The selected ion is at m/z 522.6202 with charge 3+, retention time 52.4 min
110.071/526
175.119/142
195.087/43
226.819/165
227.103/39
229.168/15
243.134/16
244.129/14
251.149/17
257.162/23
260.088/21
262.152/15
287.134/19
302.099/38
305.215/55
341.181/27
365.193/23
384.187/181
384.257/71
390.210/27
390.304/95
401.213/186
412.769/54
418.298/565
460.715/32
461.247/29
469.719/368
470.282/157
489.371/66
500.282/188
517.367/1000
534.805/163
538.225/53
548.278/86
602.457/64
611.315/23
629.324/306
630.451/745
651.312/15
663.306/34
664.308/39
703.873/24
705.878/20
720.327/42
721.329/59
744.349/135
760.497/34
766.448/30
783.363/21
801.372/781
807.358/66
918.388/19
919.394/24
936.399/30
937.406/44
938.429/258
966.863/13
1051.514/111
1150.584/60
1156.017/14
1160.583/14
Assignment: (+304.21)-LVIESGDSAQSR (0.99)
Modifications: a TMTpro tag on the N-terminus | Molecular formula: C59[13C]7H113N17[15N]2O24 | Precursor mass error: +0.4 ppm | Bond coverage: 11 of 11 | Neutral mass: 1564.839 Da | Order not shown by the fragments: none
Peak labels: 175.119 is y1; 243.134 is internal-IE; 260.088 is internal-SGD; 262.152 is y2; 287.134 is internal-SAQ; 305.215 is whole tag; 390.210 is y3; 390.304 is a1; 418.298 is b1; 461.247 is y4; 489.371 is a2; 517.367 is b2; 548.278 is y5; 602.457 is a3; 630.451 is b3; 663.306 is y6; 720.327 is y7; 807.358 is y8; 918.388 is y9-18; 936.399 is y9

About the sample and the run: Digested with trypsin. Note that the instrument was Orbitrap Fusion Lumos.